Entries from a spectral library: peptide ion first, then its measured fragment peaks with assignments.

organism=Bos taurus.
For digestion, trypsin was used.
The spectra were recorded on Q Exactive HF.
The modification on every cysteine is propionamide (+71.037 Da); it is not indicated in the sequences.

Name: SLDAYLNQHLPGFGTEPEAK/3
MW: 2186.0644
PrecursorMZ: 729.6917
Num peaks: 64
167.081 4
173.128 100 a2
175.118 4
184.107 5
187.086 5
199.107 4 int. EP-CO
201.123 27 b2
212.102 31
212.968 7
215.138 7
218.149 12 y2
227.101 8 int. EP
258.160 7
286.154 7
298.139 4 b3-H2O
316.150 27 b3
350.130 7
373.218 19
380.166 5 int. NQH
387.186 5 b4
444.245 28 y4
480.742 7
481.242 11
493.249 10 int. LNQH
516.752 5 y10^2
586.791 14
589.263 7 int. PGFGTE
606.335 7
617.357 6
635.314 5
656.312 5
731.354 10 y7
734.378 5
760.392 3
762.872 4 y14^2
769.397 6
814.376 4
819.408 7 y15^2
824.917 6
840.424 4
842.376 9
882.427 8
900.945 7 y16^2
927.456 3 y17-H2O^2
928.441 3
931.458 13
935.446 5 y9
936.461 10 y17^2
939.461 4
955.459 15
960.470 21
961.475 34
985.457 4 b18^2
993.977 19 y18^2
996.485 6
1014.486 5 y10-H2O
1032.496 71 y10
1075.514 4
1145.589 11 y11
1155.577 3 b10
1171.564 11
1172.575 29
1230.096 5
1282.633 5 y12
Match confidence: 0.90